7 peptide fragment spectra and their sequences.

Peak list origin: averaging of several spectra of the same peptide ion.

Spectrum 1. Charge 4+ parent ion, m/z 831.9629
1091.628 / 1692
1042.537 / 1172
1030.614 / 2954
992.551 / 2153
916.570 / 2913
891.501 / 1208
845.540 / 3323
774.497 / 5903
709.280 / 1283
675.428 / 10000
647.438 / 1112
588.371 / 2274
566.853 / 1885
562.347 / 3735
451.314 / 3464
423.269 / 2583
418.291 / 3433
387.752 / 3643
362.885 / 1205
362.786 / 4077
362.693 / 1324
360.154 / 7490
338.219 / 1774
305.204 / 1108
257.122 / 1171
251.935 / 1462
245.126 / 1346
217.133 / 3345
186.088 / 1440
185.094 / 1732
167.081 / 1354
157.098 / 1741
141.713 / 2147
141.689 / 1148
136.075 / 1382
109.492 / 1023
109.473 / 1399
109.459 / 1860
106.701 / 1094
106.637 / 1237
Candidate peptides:
1. [iTRAQ8plex]-ISGLVAANVIPSPFDYADVVTTTTHK[iTRAQ8plex] | fairly high, 90%
Mods: an iTRAQ 8-plex tag on the N-terminus and an iTRAQ 8-plex tag on K26; Molecular formula: C137[13C]14H242N36[15N]2O45; Theoretical neutral mass: 3323.8227 Da
Marked peaks: 675.428 -> b4 | 360.154 -> PFD internal | 774.497 -> b5 | 562.347 -> b3 | 451.314 -> y1 | 418.291 -> b1 | 217.133 -> PF-CO internal | 845.540 -> b6 | 1030.614 -> b8 | 916.570 -> b7 | 588.371 -> y2 | 992.551 -> y6 | 157.098 -> PS-CO internal | 185.094 -> PS internal | 1091.628 -> y7 | 186.088 -> AN internal | 136.075 -> imm Y | 167.081 -> PS-H2O internal | 245.126 -> PF internal | 709.280 -> PFDYAD internal | 891.501 -> y5 | 257.122 -> AAN internal | 647.438 -> a4

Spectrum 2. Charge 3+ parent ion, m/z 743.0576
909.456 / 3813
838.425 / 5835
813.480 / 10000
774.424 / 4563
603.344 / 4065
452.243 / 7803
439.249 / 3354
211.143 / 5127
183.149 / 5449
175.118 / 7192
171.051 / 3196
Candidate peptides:
1. [iTRAQ8plex]-M[Oxidation]IGTDAFQETPIVEVTR | fairly high, 90%
Mods: an iTRAQ 8-plex tag on the N-terminus and oxidation on M1; Molecular formula: C90[13C]7H159N24[15N]O32S; Theoretical neutral mass: 2226.1509 Da
Marked peaks: 813.480 -> y7 | 452.243 -> b1 | 175.118 -> y1 | 838.425 -> b5 | 183.149 -> PI-CO internal | 211.143 -> PI internal | 774.424 -> b5-CH4SO | 603.344 -> y5 | 909.456 -> b6 | 439.249 -> PIVE internal

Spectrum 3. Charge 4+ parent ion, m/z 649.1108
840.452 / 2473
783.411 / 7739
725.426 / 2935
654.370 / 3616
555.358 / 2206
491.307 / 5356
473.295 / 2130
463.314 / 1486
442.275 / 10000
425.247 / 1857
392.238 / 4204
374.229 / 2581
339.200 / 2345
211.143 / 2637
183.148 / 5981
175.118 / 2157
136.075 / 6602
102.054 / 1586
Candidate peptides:
1. [iTRAQ8plex]-SVYEPLQTGLIAIDSM[Oxidation]IPIGR | fairly high, 90%
Mods: an iTRAQ 8-plex tag on the N-terminus and oxidation on M16; Molecular formula: C109[13C]7H193N28[15N]O35S; Theoretical neutral mass: 2592.4140 Da
Marked peaks: 442.275 -> y4 | 783.411 -> b4 | 136.075 -> imm Y | 183.148 -> PL-CO internal | 491.307 -> b2 | 392.238 -> b1 | 654.370 -> b3 | 725.426 -> y7-CH4SO | 211.143 -> PL internal | 840.452 -> y8-CH4SO | 339.200 -> PLQ internal | 555.358 -> y5 | 175.118 -> y1 | 473.295 -> b2-H2O | 425.247 -> y4-NH3 | 102.054 -> imm E | 463.314 -> a2

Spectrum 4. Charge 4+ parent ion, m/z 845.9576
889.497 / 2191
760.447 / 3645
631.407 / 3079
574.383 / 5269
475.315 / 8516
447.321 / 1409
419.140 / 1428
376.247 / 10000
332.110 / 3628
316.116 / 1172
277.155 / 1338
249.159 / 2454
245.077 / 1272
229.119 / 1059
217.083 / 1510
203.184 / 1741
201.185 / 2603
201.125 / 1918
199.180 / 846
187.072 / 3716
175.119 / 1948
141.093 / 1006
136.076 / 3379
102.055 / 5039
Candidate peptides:
1. [iTRAQ8plex]-AVVGEEALSSEDLLYLEFLDK[iTRAQ8plex]FER | fairly high, 90%
Mods: an iTRAQ 8-plex tag on the N-terminus and an iTRAQ 8-plex tag on K21; Molecular formula: C140[13C]14H242N34[15N]2O48; Theoretical neutral mass: 3379.8013 Da
Marked peaks: 376.247 -> b1 | 475.315 -> b2 | 574.383 -> b3 | 102.055 -> imm E | 187.072 -> GE internal | 760.447 -> b5 | 332.110 -> SED internal | 136.076 -> imm Y | 631.407 -> b4 | 249.159 -> LY-CO internal | 889.497 -> b6 | 175.119 -> y1 | 201.125 -> LS internal | 217.083 -> SE internal | 419.140 -> SSED internal | 447.321 -> a2 | 277.155 -> LY internal | 245.077 -> ED internal | 316.116 -> GEE internal | 229.119 -> DL internal

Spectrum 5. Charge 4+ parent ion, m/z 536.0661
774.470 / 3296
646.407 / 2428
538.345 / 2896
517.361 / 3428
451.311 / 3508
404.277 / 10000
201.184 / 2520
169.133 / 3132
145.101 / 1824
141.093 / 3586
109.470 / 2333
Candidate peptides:
1. [iTRAQ8plex]-VLEQLSGQTPVFSK[iTRAQ8plex] | fairly high, 90%
Mods: an iTRAQ 8-plex tag on the N-terminus and an iTRAQ 8-plex tag on K14; Molecular formula: C83[13C]14H161N23[15N]2O28; Theoretical neutral mass: 2140.2353 Da
Marked peaks: 404.277 -> b1 | 451.311 -> y1 | 517.361 -> b2 | 774.470 -> b4 | 538.345 -> y2 | 646.407 -> b3

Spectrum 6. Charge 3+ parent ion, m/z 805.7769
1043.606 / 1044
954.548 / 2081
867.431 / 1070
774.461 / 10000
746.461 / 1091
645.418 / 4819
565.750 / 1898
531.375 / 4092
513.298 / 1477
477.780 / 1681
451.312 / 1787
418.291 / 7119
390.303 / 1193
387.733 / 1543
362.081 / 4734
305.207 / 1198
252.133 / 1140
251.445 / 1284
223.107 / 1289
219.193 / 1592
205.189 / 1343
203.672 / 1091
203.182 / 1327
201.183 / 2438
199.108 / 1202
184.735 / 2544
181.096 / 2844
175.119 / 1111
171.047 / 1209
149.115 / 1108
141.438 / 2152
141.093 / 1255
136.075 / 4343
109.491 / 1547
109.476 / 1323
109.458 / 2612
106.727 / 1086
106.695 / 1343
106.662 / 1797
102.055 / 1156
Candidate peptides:
1. [iTRAQ8plex]-IINEPTAAALSYGMNNK[iTRAQ8plex] | fairly high, 90%
Mods: an iTRAQ 8-plex tag on the N-terminus and an iTRAQ 8-plex tag on K17; Molecular formula: C92[13C]14H175N27[15N]2O32S; Theoretical neutral mass: 2414.3089 Da
Marked peaks: 774.461 -> b4 | 418.291 -> b1 | 645.418 -> b3 | 136.075 -> imm Y | 531.375 -> b2 | 181.096 -> PT-H2O internal | 954.548 -> b6-H2O | 451.312 -> y1 | 199.108 -> PT internal | 305.207 -> tag ion | 390.303 -> a1 | 102.055 -> imm E | 746.461 -> a4 | 1043.606 -> b7

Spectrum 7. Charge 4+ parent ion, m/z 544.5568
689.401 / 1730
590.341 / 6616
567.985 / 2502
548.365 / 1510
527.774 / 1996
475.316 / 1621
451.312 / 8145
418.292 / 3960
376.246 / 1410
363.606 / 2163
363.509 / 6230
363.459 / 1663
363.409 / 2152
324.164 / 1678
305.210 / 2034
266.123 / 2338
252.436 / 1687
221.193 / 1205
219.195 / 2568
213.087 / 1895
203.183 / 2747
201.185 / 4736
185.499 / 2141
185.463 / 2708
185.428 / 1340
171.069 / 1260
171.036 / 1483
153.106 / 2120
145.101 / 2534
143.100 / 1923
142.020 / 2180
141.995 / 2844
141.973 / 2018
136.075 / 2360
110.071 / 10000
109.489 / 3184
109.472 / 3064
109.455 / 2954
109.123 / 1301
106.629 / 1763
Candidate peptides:
1. [iTRAQ8plex]-LGDVISVHQC[Carbamidomethyl]PDVK[iTRAQ8plex] | fairly high, 90%
Mods: an iTRAQ 8-plex tag on the N-terminus, carbamidomethylation on C10 and an iTRAQ 8-plex tag on K14; Molecular formula: C81[13C]14H159N25[15N]2O28S; Theoretical neutral mass: 2174.1979 Da
Marked peaks: 110.071 -> imm H | 451.312 -> y1 | 590.341 -> b3 | 418.292 -> b1 | 305.210 -> tag ion | 689.401 -> b4 | 324.164 -> SVH internal | 475.316 -> b2

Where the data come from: Organism(s): Arabidopsis thaliana. Fragmentation technique: HCD.